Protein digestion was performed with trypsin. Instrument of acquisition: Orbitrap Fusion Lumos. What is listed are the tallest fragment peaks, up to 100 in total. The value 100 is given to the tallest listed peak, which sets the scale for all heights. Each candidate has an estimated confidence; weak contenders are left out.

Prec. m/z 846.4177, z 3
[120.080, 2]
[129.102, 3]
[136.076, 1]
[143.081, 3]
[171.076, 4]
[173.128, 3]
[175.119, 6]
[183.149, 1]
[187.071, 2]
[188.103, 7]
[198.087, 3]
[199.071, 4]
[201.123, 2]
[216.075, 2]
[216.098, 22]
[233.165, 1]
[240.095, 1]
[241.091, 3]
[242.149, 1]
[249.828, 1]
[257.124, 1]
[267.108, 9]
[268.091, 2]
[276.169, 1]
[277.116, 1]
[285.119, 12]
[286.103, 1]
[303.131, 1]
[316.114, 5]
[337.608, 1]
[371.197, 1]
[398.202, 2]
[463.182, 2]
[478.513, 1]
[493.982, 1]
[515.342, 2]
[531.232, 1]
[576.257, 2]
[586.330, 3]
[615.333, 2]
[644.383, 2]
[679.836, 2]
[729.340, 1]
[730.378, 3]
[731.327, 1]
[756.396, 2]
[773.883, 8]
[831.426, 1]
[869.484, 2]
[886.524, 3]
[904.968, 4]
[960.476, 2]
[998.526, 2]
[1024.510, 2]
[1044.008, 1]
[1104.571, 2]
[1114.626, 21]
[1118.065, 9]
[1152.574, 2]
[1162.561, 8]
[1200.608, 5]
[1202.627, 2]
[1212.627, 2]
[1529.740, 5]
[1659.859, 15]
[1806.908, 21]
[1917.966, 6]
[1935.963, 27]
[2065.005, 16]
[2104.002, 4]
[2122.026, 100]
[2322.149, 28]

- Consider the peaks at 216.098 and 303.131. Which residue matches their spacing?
  Gap 87.033: serine (S), residue mass 87.032.

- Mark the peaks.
  - 120.080: imm. F
- 173.128: internal-SI-CO
- 175.119: y1
- 187.071: internal-GE
- 188.103: a2
- 198.087: b2-H2O
- 199.071: b2-NH3
- 201.123: internal-SI
- 216.098: b2
- 285.119: b3-H2O
- 286.103: b3-NH3
- 303.131: b3
- 316.114: internal-GEE
- 398.202: b4-H2O
- 463.182: internal-GEEF
- 515.342: y4
- 615.333: y10^2+
- 644.383: y5
- 730.378: y12^2+
- 731.327: b7
- 756.396: y6-NH3
- 773.883: y13^2+
- 869.484: y7-NH3
- 886.524: y7
- 998.526: y8-NH3
- 1024.510: y17-NH3^2+
- 1114.626: y9
- 1118.065: y19^2+
- 1152.574: y20-H2O^2+
- 1212.627: y10-NH3
- 1529.740: y13-NH3
- 1659.859: y14
- 1806.908: y15
- 1917.966: y16-H2O
- 1935.963: y16
- 2065.005: y17
- 2104.002: y18-H2O
- 2122.026: y18
- 2322.149: y20

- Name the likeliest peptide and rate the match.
  NTSIGEEFISTEDVELEEAIRR - 0.99

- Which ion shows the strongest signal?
  m/z 2122.026, ion y18, the last 18 residues (GEEFISTEDVELEEAIRR), charge 1+.

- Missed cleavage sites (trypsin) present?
  1 missed: after R21.

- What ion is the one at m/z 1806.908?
  At m/z 1806.908: y15, corresponding to the last 15 residues (FISTEDVELEEAIRR), charge 1+.

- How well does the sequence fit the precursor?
  Error +0.8 ppm vs. calculated m/z 846.4170.